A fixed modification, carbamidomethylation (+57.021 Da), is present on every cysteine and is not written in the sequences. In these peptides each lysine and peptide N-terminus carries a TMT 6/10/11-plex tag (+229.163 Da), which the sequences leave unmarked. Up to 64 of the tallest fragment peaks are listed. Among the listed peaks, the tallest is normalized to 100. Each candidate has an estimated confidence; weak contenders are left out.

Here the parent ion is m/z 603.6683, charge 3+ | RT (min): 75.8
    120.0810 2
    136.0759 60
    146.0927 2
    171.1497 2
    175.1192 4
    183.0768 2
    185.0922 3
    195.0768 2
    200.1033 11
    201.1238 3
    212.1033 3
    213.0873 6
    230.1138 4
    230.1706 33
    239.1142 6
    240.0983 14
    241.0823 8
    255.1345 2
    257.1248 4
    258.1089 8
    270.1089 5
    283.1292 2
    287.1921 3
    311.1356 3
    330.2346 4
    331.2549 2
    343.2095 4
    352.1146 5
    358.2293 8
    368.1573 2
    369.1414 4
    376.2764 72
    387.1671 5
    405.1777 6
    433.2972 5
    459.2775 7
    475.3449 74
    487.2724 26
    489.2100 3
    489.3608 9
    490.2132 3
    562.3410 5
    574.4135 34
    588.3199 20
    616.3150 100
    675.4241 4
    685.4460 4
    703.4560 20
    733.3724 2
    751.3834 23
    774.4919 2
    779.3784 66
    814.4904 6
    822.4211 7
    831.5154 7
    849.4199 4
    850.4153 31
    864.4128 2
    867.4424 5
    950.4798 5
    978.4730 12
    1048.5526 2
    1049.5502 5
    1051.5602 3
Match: GAEEYAQQEVVK
Confidence: 99%
Modifications: only the fixed ones
Monoisotopic mass: 1807.9722 Da
Matched intensity: 83%
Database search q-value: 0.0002
Neutral mass: 1807.983 Da
Termini: one end was not made by the enzyme
Annotation: 136.0759 imm(Y) | 200.1033 int AQ | 230.1138 int QE-28 | 230.1706 whole tag | 240.0983 int QE-18 | 257.1248 int QQ | 258.1089 int QE | 287.1921 b1 | 330.2346 a2 | 358.2293 b2 | 376.2764 y1 | 459.2775 a3 | 475.3449 y2 | 487.2724 b3 | 574.4135 y3 | 588.3199 a4 | 616.3150 b4 | 685.4460 y4-18 | 703.4560 y4 | 751.3834 a5 | 779.3784 b5 | 814.4904 y5-17 | 822.4211 a6 | 831.5154 y5 | 850.4153 b6 | 950.4798 a7 | 978.4730 b7

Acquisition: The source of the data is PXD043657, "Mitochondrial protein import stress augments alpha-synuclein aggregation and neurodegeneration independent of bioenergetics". Sample from Mus musculus. The sample: material: spinal cord, Triton X-100 insoluble fraction; extract: 0.5% Triton X-100 insoluble fraction. Enzymatic digestion was performed using trypsin. Spectra from Orbitrap Fusion Lumos.